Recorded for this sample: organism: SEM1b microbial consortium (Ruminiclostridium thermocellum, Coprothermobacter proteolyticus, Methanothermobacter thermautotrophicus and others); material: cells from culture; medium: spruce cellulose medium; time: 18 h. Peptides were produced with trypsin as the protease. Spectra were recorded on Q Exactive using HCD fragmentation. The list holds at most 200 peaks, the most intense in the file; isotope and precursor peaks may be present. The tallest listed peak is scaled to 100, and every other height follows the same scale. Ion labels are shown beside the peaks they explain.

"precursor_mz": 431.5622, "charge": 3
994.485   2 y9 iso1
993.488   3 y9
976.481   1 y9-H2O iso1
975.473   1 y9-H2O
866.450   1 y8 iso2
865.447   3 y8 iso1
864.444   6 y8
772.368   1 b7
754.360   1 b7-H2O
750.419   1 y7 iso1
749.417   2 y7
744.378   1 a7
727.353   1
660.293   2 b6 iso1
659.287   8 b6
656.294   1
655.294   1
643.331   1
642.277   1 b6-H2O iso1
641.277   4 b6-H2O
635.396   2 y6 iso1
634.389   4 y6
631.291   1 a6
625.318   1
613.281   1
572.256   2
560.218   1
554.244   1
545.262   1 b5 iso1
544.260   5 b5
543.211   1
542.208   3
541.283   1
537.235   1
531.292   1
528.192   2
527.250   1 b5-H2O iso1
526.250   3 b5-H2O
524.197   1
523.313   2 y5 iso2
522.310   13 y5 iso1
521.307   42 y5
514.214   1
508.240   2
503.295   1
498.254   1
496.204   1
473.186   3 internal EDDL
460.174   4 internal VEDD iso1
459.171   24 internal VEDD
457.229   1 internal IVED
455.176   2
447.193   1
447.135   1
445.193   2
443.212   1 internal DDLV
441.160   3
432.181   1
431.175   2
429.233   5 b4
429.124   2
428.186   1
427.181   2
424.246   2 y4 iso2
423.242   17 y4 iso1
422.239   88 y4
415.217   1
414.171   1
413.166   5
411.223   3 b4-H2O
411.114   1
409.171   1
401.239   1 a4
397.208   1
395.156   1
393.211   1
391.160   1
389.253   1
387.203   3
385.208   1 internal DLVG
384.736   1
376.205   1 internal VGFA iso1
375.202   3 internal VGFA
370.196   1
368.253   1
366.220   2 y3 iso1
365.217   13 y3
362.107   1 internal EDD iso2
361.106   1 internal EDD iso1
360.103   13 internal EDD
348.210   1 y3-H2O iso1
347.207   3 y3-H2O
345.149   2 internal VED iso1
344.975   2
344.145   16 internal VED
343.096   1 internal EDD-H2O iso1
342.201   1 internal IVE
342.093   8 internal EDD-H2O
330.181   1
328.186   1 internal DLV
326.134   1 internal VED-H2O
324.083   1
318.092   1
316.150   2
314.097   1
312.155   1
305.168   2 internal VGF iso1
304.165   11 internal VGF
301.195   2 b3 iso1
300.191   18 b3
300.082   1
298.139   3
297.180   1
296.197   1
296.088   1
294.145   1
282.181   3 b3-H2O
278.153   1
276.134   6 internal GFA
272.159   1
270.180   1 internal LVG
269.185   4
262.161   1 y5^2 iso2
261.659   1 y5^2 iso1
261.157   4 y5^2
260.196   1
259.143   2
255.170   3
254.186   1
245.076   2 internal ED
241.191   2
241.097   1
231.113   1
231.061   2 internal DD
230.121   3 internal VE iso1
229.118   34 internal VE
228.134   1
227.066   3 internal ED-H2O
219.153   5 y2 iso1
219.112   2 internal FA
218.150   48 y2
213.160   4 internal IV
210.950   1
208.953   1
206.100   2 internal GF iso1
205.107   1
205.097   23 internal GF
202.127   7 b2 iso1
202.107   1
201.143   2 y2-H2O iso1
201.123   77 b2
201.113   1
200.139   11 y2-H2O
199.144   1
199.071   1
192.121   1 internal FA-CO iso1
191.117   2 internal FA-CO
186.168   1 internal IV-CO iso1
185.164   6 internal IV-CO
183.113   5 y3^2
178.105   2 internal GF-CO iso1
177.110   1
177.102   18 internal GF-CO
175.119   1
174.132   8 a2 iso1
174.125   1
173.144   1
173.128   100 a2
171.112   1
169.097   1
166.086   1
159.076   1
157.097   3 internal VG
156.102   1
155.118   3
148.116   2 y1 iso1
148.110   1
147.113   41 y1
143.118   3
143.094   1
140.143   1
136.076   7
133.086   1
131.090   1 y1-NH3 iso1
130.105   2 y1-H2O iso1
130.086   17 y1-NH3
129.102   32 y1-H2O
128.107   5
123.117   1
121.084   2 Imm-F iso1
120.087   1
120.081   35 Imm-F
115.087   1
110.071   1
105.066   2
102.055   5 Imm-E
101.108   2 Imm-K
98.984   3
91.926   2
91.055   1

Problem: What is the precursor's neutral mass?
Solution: A neutral mass of 1291.665 Da follows from (m/z − 1.00728) × 3.

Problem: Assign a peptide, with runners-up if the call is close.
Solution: SIVEDDLVGFAK 0.99